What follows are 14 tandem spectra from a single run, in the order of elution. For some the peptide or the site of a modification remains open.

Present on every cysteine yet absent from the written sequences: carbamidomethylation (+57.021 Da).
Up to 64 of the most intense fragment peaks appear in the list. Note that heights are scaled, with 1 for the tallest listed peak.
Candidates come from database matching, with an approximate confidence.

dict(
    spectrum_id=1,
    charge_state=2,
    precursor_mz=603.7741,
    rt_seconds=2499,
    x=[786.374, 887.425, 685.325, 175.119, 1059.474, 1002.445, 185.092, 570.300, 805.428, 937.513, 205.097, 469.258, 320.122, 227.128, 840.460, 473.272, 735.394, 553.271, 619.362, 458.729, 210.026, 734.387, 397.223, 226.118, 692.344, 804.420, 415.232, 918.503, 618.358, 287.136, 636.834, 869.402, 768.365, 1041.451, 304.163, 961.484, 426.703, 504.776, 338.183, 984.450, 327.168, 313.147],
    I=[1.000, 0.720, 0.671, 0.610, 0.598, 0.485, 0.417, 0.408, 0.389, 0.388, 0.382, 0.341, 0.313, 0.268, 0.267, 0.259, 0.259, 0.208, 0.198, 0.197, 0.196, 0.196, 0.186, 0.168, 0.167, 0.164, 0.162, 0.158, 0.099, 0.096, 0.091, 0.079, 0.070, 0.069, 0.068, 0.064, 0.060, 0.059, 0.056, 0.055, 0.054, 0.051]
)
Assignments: 175.119 is y1, 205.097 is b2, 287.136 is y2-17, 304.163 is y2, 320.122 is b3, 553.271 is y4-17, 570.300 is y4, 685.325 is y5, 768.365 is y6-18, 786.374 is y6, 869.402 is y7-18, 887.425 is y7, 984.450 is y8-18, 1002.445 is y8, 1041.451 is y9-18, 1059.474 is y9
Candidate: FGDTTDH(+15.99)IER [fair]
Measured neutral mass: 1205.534 Da

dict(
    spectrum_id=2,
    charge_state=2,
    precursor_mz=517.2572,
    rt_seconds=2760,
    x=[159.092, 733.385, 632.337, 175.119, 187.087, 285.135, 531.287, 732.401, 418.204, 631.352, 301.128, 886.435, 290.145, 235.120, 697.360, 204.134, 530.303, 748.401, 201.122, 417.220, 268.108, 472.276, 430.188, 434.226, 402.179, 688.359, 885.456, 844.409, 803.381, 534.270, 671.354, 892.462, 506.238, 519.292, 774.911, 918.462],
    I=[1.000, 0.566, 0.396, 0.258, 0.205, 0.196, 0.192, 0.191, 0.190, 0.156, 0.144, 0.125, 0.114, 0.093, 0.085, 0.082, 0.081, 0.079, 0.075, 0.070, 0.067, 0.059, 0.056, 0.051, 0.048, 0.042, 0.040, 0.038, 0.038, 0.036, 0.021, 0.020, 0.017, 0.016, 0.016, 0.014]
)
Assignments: 159.092 is W immonium, 175.119 is y1, 290.145 is y2, 301.128 is b3, 402.179 is b4, 418.204 is y3, 531.287 is y4, 632.337 is y5, 733.385 is y6
Candidate: GGWTTIQN(+0.98)R [firm]
Molecular formula: C44H68N14O15 | Mass error: +1.0 ppm | Explained intensity: 60% | Bonds covered: 6 of 8 | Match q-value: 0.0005 | Measured neutral mass: 1032.500 Da | Order not shown by the fragments: G1-W3

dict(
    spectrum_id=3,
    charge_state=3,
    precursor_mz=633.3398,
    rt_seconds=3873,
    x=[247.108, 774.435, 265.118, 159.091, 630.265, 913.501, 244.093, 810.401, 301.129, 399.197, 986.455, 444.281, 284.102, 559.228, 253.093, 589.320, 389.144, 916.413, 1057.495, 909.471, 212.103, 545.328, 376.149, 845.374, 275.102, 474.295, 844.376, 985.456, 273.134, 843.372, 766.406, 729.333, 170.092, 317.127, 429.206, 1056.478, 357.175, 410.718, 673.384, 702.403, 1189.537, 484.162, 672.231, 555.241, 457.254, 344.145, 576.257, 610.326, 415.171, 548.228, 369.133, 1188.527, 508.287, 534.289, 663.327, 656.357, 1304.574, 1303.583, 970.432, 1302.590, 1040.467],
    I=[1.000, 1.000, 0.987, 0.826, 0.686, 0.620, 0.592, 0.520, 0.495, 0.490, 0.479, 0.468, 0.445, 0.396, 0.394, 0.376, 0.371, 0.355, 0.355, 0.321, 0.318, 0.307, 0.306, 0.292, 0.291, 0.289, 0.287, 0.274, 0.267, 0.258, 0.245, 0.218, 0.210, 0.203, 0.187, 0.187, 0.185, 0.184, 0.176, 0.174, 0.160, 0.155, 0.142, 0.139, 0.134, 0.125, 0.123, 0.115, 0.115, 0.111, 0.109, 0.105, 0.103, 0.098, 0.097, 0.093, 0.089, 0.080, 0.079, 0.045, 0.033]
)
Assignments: 410.718 is b7-18(2+), 457.254 is y8(2+), 474.295 is y4, 508.287 is b4, 589.320 is y5, 702.403 is y6, 913.501 is y8
Candidate: KEHITQTFPNIN(+0.98)DLVK [fair]
Measured neutral mass: 1896.998 Da

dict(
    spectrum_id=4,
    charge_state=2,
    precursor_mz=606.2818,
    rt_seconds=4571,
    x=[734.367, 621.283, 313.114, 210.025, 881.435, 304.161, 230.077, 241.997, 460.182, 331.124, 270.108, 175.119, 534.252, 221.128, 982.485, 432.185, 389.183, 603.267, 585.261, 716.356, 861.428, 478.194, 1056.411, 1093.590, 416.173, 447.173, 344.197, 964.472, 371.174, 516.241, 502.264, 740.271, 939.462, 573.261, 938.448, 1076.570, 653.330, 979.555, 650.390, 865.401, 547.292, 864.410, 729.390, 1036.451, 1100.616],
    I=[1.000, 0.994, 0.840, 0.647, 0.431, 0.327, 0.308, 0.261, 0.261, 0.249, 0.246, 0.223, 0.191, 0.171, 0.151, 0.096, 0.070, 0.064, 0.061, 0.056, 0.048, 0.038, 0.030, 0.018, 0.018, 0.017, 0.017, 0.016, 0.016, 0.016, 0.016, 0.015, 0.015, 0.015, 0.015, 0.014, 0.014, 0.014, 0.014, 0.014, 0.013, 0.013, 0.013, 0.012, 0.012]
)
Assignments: 175.119 is y1, 230.077 is b2, 304.161 is y2, 313.114 is b3-18, 331.124 is b3, 416.173 is y3-17, 447.173 is internal STEE, 460.182 is b4-18, 478.194 is b4, 516.241 is y4-18, 534.252 is y4, 573.261 is b5-18, 603.267 is y5-18, 621.283 is y5, 716.356 is y6-18, 734.367 is y6, 864.410 is y7-17, 881.435 is y7, 964.472 is y8-18, 982.485 is y8
Candidate: (+43.01)-GETFLSTEER [good]
Molecular formula: C50H78N14O21 | Mass error: +2.0 ppm | Explained intensity: 74% | Bonds covered: 7 of 9 | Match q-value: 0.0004 | Measured neutral mass: 1210.549 Da | Order not shown by the fragments: G1-E2, T7-E8

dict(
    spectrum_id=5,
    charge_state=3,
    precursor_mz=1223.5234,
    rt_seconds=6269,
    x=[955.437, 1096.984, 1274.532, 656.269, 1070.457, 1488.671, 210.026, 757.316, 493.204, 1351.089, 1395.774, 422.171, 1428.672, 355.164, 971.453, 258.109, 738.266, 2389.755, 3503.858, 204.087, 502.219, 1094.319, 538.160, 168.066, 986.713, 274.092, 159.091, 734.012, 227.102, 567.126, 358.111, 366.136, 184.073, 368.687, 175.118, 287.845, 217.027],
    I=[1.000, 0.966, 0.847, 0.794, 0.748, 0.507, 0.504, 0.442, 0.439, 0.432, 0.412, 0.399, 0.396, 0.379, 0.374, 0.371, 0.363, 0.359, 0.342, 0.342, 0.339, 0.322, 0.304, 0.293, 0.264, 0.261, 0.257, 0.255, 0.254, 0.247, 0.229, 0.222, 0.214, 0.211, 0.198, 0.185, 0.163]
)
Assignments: 227.102 is internal PE, 258.109 is internal EQ, 355.164 is b6-18(2+), 422.171 is y3, 493.204 is y4, 502.219 is b4, 656.269 is y5, 757.316 is y6, 955.437 is b8, 971.453 is y8, 1070.457 is b9, 1274.532 is y11, 1488.671 is b13
Candidate: GCQRPQLDN(+0.98)GFVDPEQEMYQDGMTLTYACDK as its M+1 isotope [good]
Molecular formula: C153H231N41O56S4 | Explained intensity: 47% | Bonds covered: 10 of 30 | Taxon: Salmo salar | Measured neutral mass: 3667.548 Da (M+1 peak) | Order not shown by the fragments: G1-R4, P5-D8, G10-D13, P14-Q20, D21-M23, T24-L25, C29-K31

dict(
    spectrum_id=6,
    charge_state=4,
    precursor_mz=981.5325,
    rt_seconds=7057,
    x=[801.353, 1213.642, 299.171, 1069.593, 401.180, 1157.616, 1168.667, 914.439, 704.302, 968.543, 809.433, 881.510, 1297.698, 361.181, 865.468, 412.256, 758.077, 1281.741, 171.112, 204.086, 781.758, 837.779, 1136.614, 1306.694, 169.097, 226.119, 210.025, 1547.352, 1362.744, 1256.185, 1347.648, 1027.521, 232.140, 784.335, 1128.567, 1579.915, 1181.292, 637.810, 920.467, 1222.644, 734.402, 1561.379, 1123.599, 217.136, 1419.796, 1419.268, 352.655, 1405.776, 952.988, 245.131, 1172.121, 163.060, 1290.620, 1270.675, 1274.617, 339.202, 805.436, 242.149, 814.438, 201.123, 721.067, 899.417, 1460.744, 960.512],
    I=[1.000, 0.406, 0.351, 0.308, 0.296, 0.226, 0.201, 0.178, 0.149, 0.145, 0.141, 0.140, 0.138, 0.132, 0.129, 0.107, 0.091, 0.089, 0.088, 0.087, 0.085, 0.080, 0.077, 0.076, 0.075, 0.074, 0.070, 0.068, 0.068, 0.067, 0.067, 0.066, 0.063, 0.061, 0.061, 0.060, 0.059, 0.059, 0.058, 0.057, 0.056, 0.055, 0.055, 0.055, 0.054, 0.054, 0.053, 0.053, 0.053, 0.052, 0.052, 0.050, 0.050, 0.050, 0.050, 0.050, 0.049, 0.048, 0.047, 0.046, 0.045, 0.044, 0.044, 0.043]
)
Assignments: 171.112 is b2, 232.140 is y2, 339.202 is internal GIPA, 352.655 is y6(2+), 361.181 is y3, 401.180 is y7(2+), 704.302 is y6, 801.353 is y7, 914.439 is y8, 1027.521 is y9, 1128.567 is y10, 1297.698 is y24-17(2+)
Candidate: LGIPAPQGSTQLFRVSNRILTVTSGQATLIPPMDEGR as its M+2 isotope [tentative] or LGIPAPQGSTQLFRVSN(+0.98)RILTVTSGQATLIPPMDEGR as its M+1 isotope [speculative]
Either deamidation, or the instrument picked a heavier isotope.
Measured neutral mass: 3922.101 Da (M+2 peak)

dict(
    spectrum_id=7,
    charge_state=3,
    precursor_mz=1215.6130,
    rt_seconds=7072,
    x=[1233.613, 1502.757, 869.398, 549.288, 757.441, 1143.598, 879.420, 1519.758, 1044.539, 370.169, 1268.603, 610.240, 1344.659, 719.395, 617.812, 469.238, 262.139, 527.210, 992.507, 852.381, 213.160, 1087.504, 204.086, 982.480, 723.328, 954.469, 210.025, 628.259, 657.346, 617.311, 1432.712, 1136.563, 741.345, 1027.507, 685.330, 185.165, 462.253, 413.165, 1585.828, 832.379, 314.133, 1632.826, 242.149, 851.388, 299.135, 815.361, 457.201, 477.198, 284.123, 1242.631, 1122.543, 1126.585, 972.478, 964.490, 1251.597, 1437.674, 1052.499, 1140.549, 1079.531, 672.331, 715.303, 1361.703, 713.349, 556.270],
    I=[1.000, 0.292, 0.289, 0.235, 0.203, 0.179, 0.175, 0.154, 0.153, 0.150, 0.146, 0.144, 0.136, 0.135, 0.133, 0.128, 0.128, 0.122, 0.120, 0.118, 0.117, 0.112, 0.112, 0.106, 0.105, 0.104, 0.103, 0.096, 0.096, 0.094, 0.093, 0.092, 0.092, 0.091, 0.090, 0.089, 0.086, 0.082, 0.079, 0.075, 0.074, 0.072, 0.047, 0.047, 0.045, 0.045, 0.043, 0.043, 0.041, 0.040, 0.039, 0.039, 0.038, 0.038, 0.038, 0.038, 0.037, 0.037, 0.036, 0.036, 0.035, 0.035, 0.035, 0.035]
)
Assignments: 185.165 is a2, 213.160 is b2, 242.149 is internal LQ, 262.139 is y2, 284.123 is internal PGE, 299.135 is internal PSN, 370.169 is internal PSNA, 413.165 is internal PGEE, 462.253 is y4, 469.238 is internal PSNAV, 527.210 is internal PGEEN, 549.288 is y5, 617.311 is y12(2+), 617.812 is y12(2+) iso1, 628.259 is internal PGEENT, 672.331 is y13-18(2+), 719.395 is y7, 879.420 is y8, 992.507 is y9, 1027.507 is b10-17, 1044.539 is b10, 1079.531 is y10, 1126.585 is b11-17, 1136.563 is y11, 1143.598 is b11, 1233.613 is y12, 1432.712 is y14, 1632.826 is y16
Candidate: VLVEFSPSNAVPGEENTLQLSAQPGSLCGLSTVDK as its M+1 isotope [fair] or VLVEFSPSNAVPGEEN(+0.98)TLQLSAQPGSLCGLSTVDK [speculative]
Either deamidation, or the instrument picked a heavier isotope.
Taxon: Salmo salar | Measured neutral mass: 3643.817 Da (M+1 peak)

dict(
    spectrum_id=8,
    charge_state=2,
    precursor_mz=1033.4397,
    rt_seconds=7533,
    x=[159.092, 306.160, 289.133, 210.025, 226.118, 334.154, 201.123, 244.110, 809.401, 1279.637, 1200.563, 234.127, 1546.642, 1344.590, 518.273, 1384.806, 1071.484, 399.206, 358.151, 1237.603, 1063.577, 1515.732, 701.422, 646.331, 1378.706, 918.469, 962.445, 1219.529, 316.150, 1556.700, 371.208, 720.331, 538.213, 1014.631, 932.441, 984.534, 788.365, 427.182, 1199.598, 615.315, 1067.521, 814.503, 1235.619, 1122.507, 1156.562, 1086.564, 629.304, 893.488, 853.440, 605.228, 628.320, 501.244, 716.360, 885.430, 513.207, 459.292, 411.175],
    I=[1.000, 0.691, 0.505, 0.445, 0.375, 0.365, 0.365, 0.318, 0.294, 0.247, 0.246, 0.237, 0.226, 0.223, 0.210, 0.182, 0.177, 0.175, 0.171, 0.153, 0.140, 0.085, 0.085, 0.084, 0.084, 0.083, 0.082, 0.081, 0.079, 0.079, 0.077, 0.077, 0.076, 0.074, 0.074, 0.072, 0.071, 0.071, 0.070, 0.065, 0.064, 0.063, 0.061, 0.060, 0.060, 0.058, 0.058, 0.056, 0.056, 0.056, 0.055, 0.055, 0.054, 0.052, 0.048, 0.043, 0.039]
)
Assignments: 159.092 is W immonium, 201.123 is y2-17, 306.160 is a2, 316.150 is b2-18, 334.154 is b2, 501.244 is y4-17, 518.273 is y4, 629.304 is y5-17, 646.331 is y5, 809.401 is y6, 1071.484 is y8, 1344.590 is y11, 1546.642 is y13
Candidate: WFWSDGSEFDYQNWAK [good]
Molecular formula: C99H120N22O28 | Mass error: +0.3 ppm | Explained intensity: 42% | Bonds covered: 7 of 15 | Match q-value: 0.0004 | Measured neutral mass: 2064.865 Da | Order not shown by the fragments: W1-F2, S4-D5, G6-E8, F9-D10, N13-K16

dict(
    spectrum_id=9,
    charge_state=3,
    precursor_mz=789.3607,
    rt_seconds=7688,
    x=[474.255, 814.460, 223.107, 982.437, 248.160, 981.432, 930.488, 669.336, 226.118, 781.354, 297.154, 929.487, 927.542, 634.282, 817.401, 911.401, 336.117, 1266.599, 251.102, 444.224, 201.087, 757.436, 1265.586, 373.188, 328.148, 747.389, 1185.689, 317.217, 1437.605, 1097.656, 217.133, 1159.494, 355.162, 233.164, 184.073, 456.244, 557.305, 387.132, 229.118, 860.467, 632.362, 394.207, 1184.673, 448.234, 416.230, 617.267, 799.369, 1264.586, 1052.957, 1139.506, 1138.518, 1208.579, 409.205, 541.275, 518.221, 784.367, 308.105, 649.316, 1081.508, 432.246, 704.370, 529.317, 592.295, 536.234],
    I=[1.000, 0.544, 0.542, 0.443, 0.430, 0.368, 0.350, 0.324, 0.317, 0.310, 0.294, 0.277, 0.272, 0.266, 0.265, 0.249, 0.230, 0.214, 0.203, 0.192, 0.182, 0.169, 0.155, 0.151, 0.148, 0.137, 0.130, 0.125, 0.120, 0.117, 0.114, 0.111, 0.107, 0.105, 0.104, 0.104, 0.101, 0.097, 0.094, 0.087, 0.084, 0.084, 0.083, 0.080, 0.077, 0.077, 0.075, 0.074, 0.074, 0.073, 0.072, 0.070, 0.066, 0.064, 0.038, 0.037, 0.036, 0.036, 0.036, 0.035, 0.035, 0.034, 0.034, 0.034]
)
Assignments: no assignments
Candidate: no confident match
Measured neutral mass: 2365.060 Da

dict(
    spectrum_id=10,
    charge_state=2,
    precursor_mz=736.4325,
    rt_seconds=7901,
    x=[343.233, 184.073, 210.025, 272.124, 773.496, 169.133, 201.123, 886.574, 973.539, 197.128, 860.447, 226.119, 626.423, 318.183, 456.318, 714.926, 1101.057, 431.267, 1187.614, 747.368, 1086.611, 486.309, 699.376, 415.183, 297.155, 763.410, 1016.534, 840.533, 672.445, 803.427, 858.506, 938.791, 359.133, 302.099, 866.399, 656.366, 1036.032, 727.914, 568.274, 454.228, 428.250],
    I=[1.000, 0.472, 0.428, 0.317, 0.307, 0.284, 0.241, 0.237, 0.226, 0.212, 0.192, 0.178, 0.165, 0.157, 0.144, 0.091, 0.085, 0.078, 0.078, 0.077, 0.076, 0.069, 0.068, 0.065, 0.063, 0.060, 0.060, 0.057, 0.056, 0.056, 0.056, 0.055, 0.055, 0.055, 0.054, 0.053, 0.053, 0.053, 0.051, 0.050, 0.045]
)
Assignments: 272.124 is b2, 302.099 is internal DAD, 318.183 is internal IFG, 343.233 is y3, 428.250 is internal ADKI, 431.267 is internal IFGL, 456.318 is y4, 568.274 is b5-18, 626.423 is y6, 727.914 is parent-17(2+), 773.496 is y7, 886.574 is y8, 1016.534 is b9
Candidate: (+43.01)-LDADKIFGLLPVK [fair] or LDADK(+43.01)IFGLLPVK [speculative]
Same sequence; the site is what is uncertain.
Taxon: Salmo salar | Measured neutral mass: 1470.850 Da

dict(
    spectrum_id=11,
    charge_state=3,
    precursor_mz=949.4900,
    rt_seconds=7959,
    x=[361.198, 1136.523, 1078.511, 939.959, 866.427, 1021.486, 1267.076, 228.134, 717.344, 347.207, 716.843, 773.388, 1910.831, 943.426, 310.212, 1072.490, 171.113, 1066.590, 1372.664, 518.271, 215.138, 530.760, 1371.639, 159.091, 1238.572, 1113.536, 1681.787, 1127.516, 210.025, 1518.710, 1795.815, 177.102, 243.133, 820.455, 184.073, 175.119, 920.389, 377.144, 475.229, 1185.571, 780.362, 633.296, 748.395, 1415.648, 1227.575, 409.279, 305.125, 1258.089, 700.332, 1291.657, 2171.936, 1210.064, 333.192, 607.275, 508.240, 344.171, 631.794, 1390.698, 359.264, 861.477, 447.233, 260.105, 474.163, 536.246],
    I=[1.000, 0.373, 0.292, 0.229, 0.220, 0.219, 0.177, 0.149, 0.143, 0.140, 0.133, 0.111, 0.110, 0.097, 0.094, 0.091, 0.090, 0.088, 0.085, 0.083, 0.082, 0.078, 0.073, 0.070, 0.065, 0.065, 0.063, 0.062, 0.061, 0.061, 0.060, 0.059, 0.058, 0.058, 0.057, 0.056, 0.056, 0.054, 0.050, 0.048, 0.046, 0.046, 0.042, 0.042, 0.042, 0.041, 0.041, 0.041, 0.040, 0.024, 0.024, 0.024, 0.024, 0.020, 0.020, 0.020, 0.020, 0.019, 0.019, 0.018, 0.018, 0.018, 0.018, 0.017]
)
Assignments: 175.119 is y1, 475.229 is y4, 530.760 is b10-18(2+), 700.332 is y6-17, 716.843 is b13-17(2+), 717.344 is y6, 820.455 is y15(2+), 1078.511 is b10
Candidate: LLGAHM(+15.99)SHNTELEIVGLAARIQ(+0.98)NDAR [speculative] or LLGAHM(+15.99)SHNTELEIVGLAARIQN(+0.98)DAR [speculative]
Same sequence; the site is what is uncertain.
Measured neutral mass: 2845.448 Da

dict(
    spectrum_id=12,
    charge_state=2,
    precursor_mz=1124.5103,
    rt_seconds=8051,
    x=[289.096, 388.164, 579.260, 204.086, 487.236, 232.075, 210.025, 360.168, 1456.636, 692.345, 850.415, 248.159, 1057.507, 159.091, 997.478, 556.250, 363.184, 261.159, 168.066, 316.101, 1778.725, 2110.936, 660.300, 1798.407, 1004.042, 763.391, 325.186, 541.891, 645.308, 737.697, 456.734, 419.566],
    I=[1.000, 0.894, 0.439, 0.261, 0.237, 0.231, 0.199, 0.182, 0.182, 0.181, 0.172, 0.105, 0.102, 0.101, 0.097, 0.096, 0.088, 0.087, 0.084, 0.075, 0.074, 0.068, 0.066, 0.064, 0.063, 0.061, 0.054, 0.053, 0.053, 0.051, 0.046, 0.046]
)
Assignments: 232.075 is b2, 248.159 is y2, 289.096 is b3, 360.168 is a4, 363.184 is y3, 388.164 is b4, 487.236 is b5, 556.250 is b6-18, 579.260 is y5, 645.308 is b7, 692.345 is y6, 763.391 is y7, 850.415 is y8, 997.478 is y9, 1456.636 is y14
Candidate: (+43.01)-GMGVVSAFGDTADFSAISEDTK [good]
Molecular formula: C95H146N24O37S | Mass error: +2.6 ppm | Explained intensity: 73% | Bonds covered: 13 of 21 | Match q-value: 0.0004 | Taxon: Salmo salar | Measured neutral mass: 2247.006 Da | Order not shown by the fragments: G1-M2, S6-A7, G9-D13, S18-E19, T21-K22

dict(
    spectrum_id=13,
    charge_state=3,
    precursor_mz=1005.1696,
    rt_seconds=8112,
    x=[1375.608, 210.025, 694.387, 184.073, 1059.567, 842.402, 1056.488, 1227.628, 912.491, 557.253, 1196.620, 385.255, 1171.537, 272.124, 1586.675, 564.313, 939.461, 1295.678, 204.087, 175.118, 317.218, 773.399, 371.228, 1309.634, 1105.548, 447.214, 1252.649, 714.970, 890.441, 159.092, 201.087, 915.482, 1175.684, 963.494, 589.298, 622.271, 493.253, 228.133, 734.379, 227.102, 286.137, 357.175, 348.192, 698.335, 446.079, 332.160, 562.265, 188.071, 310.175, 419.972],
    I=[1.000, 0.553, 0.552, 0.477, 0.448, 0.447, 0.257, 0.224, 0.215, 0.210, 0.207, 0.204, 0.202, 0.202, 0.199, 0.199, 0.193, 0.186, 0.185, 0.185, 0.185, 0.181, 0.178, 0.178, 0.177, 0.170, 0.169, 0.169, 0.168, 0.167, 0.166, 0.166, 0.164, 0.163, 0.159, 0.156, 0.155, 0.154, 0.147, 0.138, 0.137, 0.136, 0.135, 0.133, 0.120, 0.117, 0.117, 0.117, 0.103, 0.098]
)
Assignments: 175.118 is y1, 228.133 is internal GIG, 348.192 is internal FSL, 371.228 is internal SLGI, 564.313 is y4, 734.379 is b12(2+), 773.399 is b6, 842.402 is y6, 912.491 is b16-18(2+), 1056.488 is y8, 1171.537 is y9, 1375.608 is y11
Candidate: KVMREEFSLFSLGIGFDVDYDFLER as its M+1 isotope [good]
Molecular formula: C139H206N32O41S | Explained intensity: 30% | Bonds covered: 8 of 24 | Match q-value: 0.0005 | Measured neutral mass: 3012.487 Da (M+1 peak) | Order not shown by the fragments: K1-E6, F7-L12, G13-I14, G15-F16, V18-D19, Y20-D21, F22-E24

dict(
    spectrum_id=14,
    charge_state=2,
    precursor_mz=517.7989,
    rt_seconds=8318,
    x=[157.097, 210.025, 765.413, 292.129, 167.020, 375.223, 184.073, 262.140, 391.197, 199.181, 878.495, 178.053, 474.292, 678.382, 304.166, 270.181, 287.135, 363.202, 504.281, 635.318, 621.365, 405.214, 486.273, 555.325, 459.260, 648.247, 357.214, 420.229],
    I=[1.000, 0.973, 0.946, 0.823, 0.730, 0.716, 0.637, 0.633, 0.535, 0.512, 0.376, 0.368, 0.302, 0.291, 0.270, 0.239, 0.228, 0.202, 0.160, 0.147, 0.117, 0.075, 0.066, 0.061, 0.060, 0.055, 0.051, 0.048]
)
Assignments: 157.097 is b1, 262.140 is y2, 270.181 is b2, 292.129 is internal SGF, 304.166 is internal GFV, 357.214 is b3, 375.223 is y3, 391.197 is internal SGFV, 405.214 is internal LSGF, 474.292 is y4, 621.365 is y5, 678.382 is y6, 765.413 is y7, 878.495 is y8
Candidate: (+43.01)-LLSGFVLDK [good]
Molecular formula: C48H79N11O14 | Mass error: +2.4 ppm | Explained intensity: 60% | Bonds covered: 7 of 8 | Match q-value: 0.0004 | Measured neutral mass: 1033.583 Da | Order not shown by the fragments: D8-K9

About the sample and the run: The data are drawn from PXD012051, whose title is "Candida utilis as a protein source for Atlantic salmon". The sample was prepared from Salmo salar. Sample details: material: blood plasma. Proteins were proteolysed with trypsin. Spectra from Q Exactive.